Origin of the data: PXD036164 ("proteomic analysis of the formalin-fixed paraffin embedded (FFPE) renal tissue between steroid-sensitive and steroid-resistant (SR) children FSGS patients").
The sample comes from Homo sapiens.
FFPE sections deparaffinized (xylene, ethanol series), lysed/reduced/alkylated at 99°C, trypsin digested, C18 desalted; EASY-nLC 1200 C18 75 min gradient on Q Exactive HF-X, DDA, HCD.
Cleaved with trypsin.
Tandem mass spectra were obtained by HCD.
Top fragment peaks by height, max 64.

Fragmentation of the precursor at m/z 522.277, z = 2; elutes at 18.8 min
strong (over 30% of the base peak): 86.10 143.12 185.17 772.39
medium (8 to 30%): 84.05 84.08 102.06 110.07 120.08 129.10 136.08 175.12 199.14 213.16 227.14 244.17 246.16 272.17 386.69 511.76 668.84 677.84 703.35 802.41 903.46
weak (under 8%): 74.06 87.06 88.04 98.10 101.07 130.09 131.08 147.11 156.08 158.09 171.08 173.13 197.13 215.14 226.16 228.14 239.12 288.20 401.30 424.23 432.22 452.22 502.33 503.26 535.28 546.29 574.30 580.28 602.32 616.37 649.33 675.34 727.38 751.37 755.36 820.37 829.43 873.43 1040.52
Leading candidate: [Carbamidomethyl]-LTPEEIER - high
PTMs: carbamidomethylation on the N-terminus | Molecular formula: C44H74N12O17 | Monoisotopic mass: 1042.5295 Da | Share of listed intensity explained: 44% | Precursor neutral mass: 1042.539 Da
Interpreted peaks:
175.12 y1
546.29 y4
675.34 y5
772.39 y6
386.69 y6^2
873.43 y7
272.17 b2
158.09 y1-17
755.36 y6-17
143.12 a1
244.17 a2
74.06 imm. T
84.05 imm. E-18
86.10 imm. L/I
102.06 imm. E